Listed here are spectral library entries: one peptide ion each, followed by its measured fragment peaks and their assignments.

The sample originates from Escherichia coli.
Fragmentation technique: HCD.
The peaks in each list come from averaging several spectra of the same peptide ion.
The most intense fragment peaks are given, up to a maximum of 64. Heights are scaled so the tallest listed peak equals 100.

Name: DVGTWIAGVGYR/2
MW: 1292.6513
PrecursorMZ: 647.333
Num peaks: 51
120.081 20
127.087 6
129.103 9
130.065 6
130.087 5
131.081 4 GT-CO internal
136.076 11 immonium Y
142.086 6
147.113 6
157.133 8 IA-CO internal
158.092 6 y1-NH3
159.077 9 GT internal
159.092 45 immonium W
169.097 5
175.119 22 y1
185.128 6 IA internal
187.089 6
187.108 97 a2
201.123 5
215.103 40 b2
240.134 4
242.151 4 IAG internal
243.134 3
255.149 4
260.140 5 TW-CO internal
272.125 18 b3
272.176 13 WI-CO internal
286.139 6
288.134 7 TW internal
299.149 4
300.171 5 WI internal
327.143 15 GTW-H2O internal
328.151 7 GTW-H2O internal 13C
345.156 5 GTW internal
355.161 14 b4-H2O
373.172 13 b4
378.177 9 y3-NH3
395.204 19 y3
494.273 6 y4
513.246 6
531.269 5
534.268 7 y5-NH3
541.241 14 b5-H2O
551.294 48 y5
622.331 100 y6
654.326 3 b6-H2O
735.415 75 y7
921.495 57 y8
1022.543 9 y9
1061.554 7 y10-H2O
1079.564 39 y10
Confidence in the match: 99%

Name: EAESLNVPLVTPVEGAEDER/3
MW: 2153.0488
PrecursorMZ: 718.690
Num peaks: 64
152.057 6
155.081 6
169.134 29
171.113 4 TP-CO internal
173.092 5 a2
173.128 5
175.119 23 y1
183.077 9 b2-H2O
183.149 16 PL-CO internal
185.165 4
186.124 3 NV-CO internal
199.072 3
199.107 4 TP internal
199.144 16
201.087 7 b2
211.144 22 PL internal
214.119 3 NV internal
215.139 4
217.137 10
228.135 3 LN internal
245.132 9
303.126 23
304.161 47 y2
312.119 5 b3-H2O
313.187 5
315.166 6 SLN internal
326.171 6 PVE internal
381.141 6
384.224 8
393.249 7
399.152 7 b4-H2O
419.189 3 y3
428.037 11
494.225 6
501.230 21 y9++
508.003 14
512.235 4 b5-H2O
548.232 3 y4
551.754 5 y10++
574.295 3
619.270 4 y5
626.277 3 b6-H2O
644.289 4 b6
669.851 16
676.290 40 y6
687.377 3
697.351 6 y13-H2O++
715.378 4
725.347 22 b7-H2O
743.356 18 b7
772.410 7
787.323 6 y7-H2O
805.332 47 y7
822.386 6
843.446 16
870.390 4
904.400 18 y8
941.424 5
953.494 6 b9
1001.453 100 y9
1058.473 4
1102.501 25 y10
1201.566 8 y11
1411.706 6 y13
Confidence in the match: 99%

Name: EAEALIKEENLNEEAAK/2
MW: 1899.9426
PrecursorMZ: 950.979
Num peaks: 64
136.061 31
136.076 13
147.113 53 y1
152.057 15
155.081 24
157.133 12 AL-CO internal
173.092 30 a2
175.119 24
183.076 52 b2-H2O
185.128 13 AL internal
200.139 10 y2-H2O
201.087 100 b2
214.118 32
215.102 16
218.150 36 y2
226.082 13
229.099 31
230.077 19
232.141 18
242.186 11 IK internal
243.133 26
251.121 14
258.145 25 KE internal
279.116 20
284.124 17
289.187 27 y3
296.161 12 EAL-H2O internal
312.118 56 b3-H2O
313.116 19 b3-H2O 13C
314.171 21 EAL internal
315.170 12
330.129 59 b3
331.126 25 b3 13C
343.161 21
355.124 13
376.169 33
383.155 60 b4-H2O
384.154 13 b4-H2O 13C
385.208 13 AEAL internal
393.249 29
398.193 15
401.166 58 b4
418.230 17 y4
443.218 10
444.173 13 NEEA internal
469.230 12
486.253 19 a5
495.269 26
496.243 19 b5-H2O
514.250 40 b5
547.270 12 y5
621.346 34
627.334 11 b6
637.811 12 y11++
661.315 15 y6
774.397 18 y7
884.474 12 b8
888.435 11 y8
941.969 16 parent-H2O++
1017.482 16 y9
1128.517 21 y10-H2O
1146.527 36 y10
1274.619 58 y11
1387.710 30 y12
Confidence in the match: 99%

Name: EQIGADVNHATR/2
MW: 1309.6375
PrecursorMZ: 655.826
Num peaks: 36
110.070 6 immonium H
120.079 18
120.088 5
129.064 15 GA internal
129.101 9
136.074 9
147.076 5
147.112 7
175.117 12 y1
178.305 14
178.325 20
197.126 6
212.102 5
215.138 7
240.095 40 b2-H2O
241.080 9 b2-NH3
258.106 52 b2
325.185 9
347.200 11 y3
353.180 10 b3-H2O
357.170 5 IGAD internal
410.200 10 b4-H2O
442.214 7 y8++
470.728 21 y9++
484.258 11 y4
527.270 23 y10++
582.788 11 y11-NH3++
598.298 18 y5
638.303 16
646.813 20 parent-H2O++
697.366 27 y6
812.390 29 y7
883.430 19 y8
923.420 7 y9-NH3
940.448 100 y9
1053.530 51 y10
Confidence in the match: 99%